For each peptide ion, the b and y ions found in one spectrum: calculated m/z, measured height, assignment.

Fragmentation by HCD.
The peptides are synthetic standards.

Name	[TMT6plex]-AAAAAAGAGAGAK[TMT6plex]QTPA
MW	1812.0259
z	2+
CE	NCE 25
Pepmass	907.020
#mass/charge, I (%), Annotation
301.207, 21, b(1)
372.244, 25, b(2)
443.282, 33, b(3)
514.319, 50, b(4)
585.356, 50, b(5)
656.393, 71, b(6)
713.414, 29, b(7)
784.451, 54, b(8)
841.473, 21, b(9)
862.496, 100, b(16) 2+
901.530, 38, y(7)
912.510, 33, b(10)
969.531, 8, b(11)
972.568, 17, y(8)
1029.589, 46, y(9)
1100.626, 25, y(10)
1157.648, 50, y(11)
1228.685, 33, y(12)
1299.722, 29, y(13)
1370.759, 17, y(14)
1441.796, 17, y(15)
1512.833, 12, y(16)

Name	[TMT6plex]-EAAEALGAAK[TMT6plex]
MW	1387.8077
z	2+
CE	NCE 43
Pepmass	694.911
#mass/charge, I (%), Annotation
359.213, 83, b(1)
376.276, 57, y(1)
430.250, 62, b(2)
447.313, 37, y(2)
501.287, 49, b(3)
518.350, 16, y(3)
575.371, 54, y(4)
630.330, 100, b(4)
688.456, 23, y(5)
701.367, 85, b(5)
759.493, 24, y(6)
814.451, 28, b(6)
871.472, 35, b(7)
888.535, 7, y(7)
942.509, 15, b(8)
959.572, 14, y(8)
1013.547, 11, b(9)
1030.609, 12, y(9)

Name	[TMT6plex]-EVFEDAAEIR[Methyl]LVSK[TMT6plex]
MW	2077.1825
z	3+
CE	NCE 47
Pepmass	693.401
#mass/charge, I (%), Annotation
359.213, 100, b(1)
376.276, 27, y(1)
423.292, 1, y(5) 2+
458.281, 48, b(2)
463.308, 56, y(2)
479.834, 18, y(6) 2+
544.355, 2, y(7) 2+
562.376, 30, y(3)
605.350, 21, b(3)
615.393, 7, y(9) 2+
672.906, 1, y(10) 2+
675.460, 22, y(4)
734.392, 10, b(4)
849.419, 43, b(5)
920.456, 19, b(6)
991.493, 11, b(7)
1120.536, 11, b(8)
1233.620, 2, b(9)